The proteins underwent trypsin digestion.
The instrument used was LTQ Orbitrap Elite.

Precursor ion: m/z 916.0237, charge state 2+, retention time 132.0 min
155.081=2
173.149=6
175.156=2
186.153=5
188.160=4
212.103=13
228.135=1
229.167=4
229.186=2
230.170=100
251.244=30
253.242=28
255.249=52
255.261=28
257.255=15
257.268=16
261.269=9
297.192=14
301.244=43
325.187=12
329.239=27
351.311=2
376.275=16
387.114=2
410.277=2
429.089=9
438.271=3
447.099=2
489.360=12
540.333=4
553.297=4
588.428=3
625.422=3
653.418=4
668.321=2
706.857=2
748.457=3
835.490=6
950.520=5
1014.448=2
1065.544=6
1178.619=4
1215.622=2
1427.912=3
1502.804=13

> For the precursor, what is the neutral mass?
The value is 1830.033 Da, the product of (m/z − 1.00728) and 2.

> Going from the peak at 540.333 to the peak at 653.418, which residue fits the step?
Delta = 113.085; match: leucine or isoleucine (L/I) (residue mass 113.084).

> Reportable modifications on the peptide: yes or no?
Yes, modified as follows: a TMT 6/10/11-plex tag on the N-terminus, carbamidomethylation on C10 and a TMT 6/10/11-plex tag on K13.

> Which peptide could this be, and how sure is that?
[+229.1629]-VPGGIIDDSC[+57.0215]VLK[+229.1629] (confident, 99%)

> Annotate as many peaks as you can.
| m/z | ion |
|---|---|
| 212.10 | internal PGG |
| 228.14 | internal GGI |
| 230.17 | tag ion |
| 301.24 | a1 |
| 325.19 | internal PGGI |
| 329.24 | b1 |
| 376.28 | y1 |
| 438.27 | internal PGGII |
| 489.36 | y2 |
| 540.33 | b4 |
| 553.30 | internal PGGIID |
| 588.43 | y3 |
| 625.42 | a5 |
| 653.42 | b5 |
| 748.46 | y4 |
| 835.49 | y5 |
| 950.52 | y6 |
| 1065.54 | y7 |
| 1178.62 | y8 |
| 1502.80 | y12 |

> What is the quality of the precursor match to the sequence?
Referenced to the computed m/z of 916.0236, the error is +0.1 ppm.